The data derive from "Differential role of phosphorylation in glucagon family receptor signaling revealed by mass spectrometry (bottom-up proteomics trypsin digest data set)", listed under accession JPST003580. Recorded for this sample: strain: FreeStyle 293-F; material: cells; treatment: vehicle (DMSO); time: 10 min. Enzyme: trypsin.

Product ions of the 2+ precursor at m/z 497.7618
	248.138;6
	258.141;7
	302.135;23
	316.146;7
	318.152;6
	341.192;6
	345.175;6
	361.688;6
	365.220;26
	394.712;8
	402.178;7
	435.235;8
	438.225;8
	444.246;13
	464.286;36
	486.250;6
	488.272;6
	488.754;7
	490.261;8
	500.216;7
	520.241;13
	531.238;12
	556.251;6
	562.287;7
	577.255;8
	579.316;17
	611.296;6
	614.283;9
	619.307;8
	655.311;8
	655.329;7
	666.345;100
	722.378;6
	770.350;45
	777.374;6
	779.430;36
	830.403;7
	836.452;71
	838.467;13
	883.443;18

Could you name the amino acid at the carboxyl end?
Lysine (K)

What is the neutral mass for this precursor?
Evaluating 2 × (m/z − 1.00728) gives 993.509 Da.

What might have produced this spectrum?
(+57.02)-TGISDVFAK [good]

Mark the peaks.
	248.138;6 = unassigned
	258.141;7 = unassigned
	302.135;23 = int. SDV
	316.146;7 = unassigned
	318.152;6 = unassigned
	341.192;6 = unassigned
	345.175;6 = unassigned
	361.688;6 = unassigned
	365.220;26 = y3
	394.712;8 = unassigned
	402.178;7 = unassigned
	435.235;8 = unassigned
	438.225;8 = unassigned
	444.246;13 = unassigned
	464.286;36 = y4
	486.250;6 = unassigned
	488.272;6 = unassigned
	488.754;7 = prec-H2O^2
	490.261;8 = unassigned
	500.216;7 = unassigned
	520.241;13 = unassigned
	531.238;12 = b5
	556.251;6 = unassigned
	562.287;7 = y5-NH3
	577.255;8 = unassigned
	579.316;17 = y5
	611.296;6 = unassigned
	614.283;9 = unassigned
	619.307;8 = unassigned
	655.311;8 = unassigned
	655.329;7 = unassigned
	666.345;100 = y6
	722.378;6 = unassigned
	770.350;45 = unassigned
	777.374;6 = b7
	779.430;36 = y7
	830.403;7 = b8-H2O
	836.452;71 = y8
	838.467;13 = unassigned
	883.443;18 = unassigned

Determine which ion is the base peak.
Peak at m/z 666.345, assigned y6: the last 6 residues (SDVFAK), charge 1+.